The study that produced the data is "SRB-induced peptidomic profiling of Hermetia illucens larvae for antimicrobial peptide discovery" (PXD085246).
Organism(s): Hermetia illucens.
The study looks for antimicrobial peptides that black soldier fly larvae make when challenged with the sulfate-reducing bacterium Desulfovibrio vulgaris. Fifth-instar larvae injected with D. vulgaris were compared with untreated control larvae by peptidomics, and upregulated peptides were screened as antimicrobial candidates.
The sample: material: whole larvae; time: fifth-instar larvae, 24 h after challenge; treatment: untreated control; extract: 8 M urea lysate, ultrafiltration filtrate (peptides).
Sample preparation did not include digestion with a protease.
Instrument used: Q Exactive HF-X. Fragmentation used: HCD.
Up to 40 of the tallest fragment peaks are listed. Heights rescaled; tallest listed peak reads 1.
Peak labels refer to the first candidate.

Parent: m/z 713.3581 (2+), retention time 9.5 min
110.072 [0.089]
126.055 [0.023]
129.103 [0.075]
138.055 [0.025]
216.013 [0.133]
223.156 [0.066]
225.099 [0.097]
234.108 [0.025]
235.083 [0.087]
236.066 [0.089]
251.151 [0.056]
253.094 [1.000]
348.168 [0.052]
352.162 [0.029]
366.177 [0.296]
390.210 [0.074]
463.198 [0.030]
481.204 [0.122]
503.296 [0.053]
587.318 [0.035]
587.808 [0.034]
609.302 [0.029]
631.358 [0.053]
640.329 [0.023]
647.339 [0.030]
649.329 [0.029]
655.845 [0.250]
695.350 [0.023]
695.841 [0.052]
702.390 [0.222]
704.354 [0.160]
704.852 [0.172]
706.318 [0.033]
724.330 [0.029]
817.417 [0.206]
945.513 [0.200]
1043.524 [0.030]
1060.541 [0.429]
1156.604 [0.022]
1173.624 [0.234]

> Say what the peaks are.
H immonium at 110.07, internal HI-CO at 223.16, a2 at 225.10, y2 at 234.11, b2-H2O at 235.08, internal HI at 251.15, b2 at 253.09, b3-H2O at 348.17, b3 at 366.18, y3 at 390.21, b4-H2O at 463.20, b4 at 481.20, y4 at 503.30, y10++ at 587.32, b10-H2O++ at 587.81, b5 at 609.30, y5 at 631.36, b11++ at 640.33, y11++ at 655.85, y6 at 702.39, prec-H2O++ at 704.35, prec-NH3++ at 704.85, b6-H2O at 706.32, b6 at 724.33, y7 at 817.42, y8 at 945.51, y9 at 1060.54, y10-NH3 at 1156.60, y10 at 1173.62

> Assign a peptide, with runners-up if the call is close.
1. DHIDKDAQIRSQ | confident

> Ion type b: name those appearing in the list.
b2, b3, b4, b5, b6 and b11.